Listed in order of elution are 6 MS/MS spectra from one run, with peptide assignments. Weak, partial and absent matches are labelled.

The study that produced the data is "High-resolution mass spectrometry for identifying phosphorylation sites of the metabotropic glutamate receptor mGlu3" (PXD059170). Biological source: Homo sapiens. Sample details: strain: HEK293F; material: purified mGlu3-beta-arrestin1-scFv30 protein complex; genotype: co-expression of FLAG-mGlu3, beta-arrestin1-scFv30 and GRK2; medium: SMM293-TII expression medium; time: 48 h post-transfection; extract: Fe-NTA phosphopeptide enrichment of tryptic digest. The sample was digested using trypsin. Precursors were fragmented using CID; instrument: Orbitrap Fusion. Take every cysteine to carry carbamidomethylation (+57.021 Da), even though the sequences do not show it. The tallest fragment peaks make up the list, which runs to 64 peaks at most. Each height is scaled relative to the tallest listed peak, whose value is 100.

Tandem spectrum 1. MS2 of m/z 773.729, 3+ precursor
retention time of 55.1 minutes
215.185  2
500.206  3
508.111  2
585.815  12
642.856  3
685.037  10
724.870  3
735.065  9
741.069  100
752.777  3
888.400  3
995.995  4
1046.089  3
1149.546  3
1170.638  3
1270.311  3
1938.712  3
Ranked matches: unassigned

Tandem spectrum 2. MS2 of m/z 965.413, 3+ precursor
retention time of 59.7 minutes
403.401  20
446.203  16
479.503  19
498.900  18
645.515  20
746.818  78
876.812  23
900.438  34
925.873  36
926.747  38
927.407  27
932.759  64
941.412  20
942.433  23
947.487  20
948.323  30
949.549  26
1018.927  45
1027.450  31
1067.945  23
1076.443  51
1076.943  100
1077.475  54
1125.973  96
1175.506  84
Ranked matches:
1. SDDNLVVDVSNEDPSS[Phospho]PRGSPAHS[Phospho]PR (20%)
2. SDDNLVVDVSNEDPSSPRGS[Phospho]PAHS[Phospho]PR (20%)
3. SDDNLVVDVSNEDPSS[Phospho]PRGS[Phospho]PAHSPR (10%)
4. SDDNLVVDVSNEDPS[Phospho]SPRGSPAHS[Phospho]PR (5%)
The doubt is over which residue is modified.
Fragment assignments (best match): y13 2+ 746.818, y16 2+ 925.873, p-H3PO4 3+ 932.759, y18 2+ 1018.927, y19 2+ 1076.443, y19 2+ 13C 1076.943, y20 2+ 1125.973, y21 2+ 1175.506

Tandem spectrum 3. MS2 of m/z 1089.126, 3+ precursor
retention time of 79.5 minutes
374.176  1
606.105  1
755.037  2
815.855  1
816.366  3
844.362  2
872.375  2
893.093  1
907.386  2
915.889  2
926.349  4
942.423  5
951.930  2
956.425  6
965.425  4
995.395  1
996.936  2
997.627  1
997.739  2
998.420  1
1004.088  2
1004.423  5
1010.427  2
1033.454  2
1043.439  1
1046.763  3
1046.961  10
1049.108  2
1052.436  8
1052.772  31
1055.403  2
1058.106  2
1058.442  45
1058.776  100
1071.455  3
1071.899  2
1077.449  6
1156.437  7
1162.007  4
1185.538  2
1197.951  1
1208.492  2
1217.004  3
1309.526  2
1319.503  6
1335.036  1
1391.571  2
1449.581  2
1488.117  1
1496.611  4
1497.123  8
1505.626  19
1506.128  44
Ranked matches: no reliable match

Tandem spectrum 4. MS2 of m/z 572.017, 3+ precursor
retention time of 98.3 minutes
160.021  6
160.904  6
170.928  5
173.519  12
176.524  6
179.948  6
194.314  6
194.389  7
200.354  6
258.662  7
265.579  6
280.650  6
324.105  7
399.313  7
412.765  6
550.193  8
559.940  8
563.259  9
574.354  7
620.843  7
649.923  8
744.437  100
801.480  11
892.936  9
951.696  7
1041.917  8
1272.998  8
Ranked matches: no peptide assigned

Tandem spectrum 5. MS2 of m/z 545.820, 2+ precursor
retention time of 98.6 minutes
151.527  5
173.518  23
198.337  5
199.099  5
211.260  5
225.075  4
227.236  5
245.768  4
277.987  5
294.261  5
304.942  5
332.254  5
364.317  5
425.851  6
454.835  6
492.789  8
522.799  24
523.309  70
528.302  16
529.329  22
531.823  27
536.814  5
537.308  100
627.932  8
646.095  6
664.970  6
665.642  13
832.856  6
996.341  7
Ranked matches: no confident match

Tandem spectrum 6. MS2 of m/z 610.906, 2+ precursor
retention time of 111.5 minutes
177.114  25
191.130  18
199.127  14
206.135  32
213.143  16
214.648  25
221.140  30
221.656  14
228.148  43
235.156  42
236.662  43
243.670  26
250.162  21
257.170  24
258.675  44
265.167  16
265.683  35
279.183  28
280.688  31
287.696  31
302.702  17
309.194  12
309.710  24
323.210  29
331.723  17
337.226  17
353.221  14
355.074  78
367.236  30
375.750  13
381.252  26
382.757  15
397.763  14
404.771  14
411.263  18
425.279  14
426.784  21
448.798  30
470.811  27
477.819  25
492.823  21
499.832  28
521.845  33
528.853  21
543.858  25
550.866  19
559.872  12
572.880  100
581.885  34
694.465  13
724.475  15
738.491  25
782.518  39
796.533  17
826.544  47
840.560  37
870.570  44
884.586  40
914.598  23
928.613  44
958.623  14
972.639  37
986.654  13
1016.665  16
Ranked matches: unassigned